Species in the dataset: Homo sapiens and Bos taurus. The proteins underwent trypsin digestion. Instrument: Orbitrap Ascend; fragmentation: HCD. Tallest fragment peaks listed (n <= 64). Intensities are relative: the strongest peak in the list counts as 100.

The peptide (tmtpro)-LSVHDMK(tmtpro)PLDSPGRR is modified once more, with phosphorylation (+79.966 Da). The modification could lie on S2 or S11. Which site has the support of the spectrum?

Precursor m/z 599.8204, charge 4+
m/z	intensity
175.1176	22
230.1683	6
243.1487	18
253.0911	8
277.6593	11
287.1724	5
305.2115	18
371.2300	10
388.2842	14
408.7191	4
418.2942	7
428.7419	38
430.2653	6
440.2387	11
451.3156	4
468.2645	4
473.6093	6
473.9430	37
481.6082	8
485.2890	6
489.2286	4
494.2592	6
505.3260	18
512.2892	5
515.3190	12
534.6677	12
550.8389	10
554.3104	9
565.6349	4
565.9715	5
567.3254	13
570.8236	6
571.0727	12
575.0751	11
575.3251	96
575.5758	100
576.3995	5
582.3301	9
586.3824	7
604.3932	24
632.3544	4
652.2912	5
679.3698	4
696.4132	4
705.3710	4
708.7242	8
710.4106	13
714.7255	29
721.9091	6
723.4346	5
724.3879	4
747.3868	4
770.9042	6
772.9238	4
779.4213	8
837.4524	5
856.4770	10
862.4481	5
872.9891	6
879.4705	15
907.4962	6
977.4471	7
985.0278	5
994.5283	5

Ion evidence (b5++ at 428.7419, b7+++ at 473.9430 and b3+ at 604.3932) fits S11, not S2. S11 is the site: (tmtpro)-LSVHDMK(tmtpro)PLDS(ph)PGRR.

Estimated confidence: confident, 99%
Labelled peaks: {"y1+": 175.1176, "y4+": 485.2890, "y4++": 243.1487, "y5+": 652.2912, "y8+": 977.4471, "y8++": 489.2286, "y9++": 705.3710, "b1+": 418.2942, "b2+": 505.3260, "b3+": 604.3932, "b4++": 371.2300, "b5+": 856.4770, "b5++": 428.7419, "b6++": 494.2592, "b7++": 710.4106, "b7+++": 473.9430, "b10++": 872.9891, "b10+++": 582.3301, "y4-NH3+": 468.2645, "y5-H3PO4+": 554.3104, "y5-H3PO4++": 277.6593, "y8-H3PO4+": 879.4705, "y8-H3PO4++": 440.2387, "y10-H3PO4++": 721.9091, "y11-H3PO4++": 779.4213, "b3-H2O+": 586.3824, "b4-H2O+": 723.4346, "b11-H3PO4++": 907.4962, "a3+": 576.3995, "prec-H3PO4++++": 575.3251, "int(HD)": 253.0911, "int(DMK(tmtpro))": 679.3698, "cleaved tag": 305.2115, "prec-H3PO4++++ M+1": 575.5758}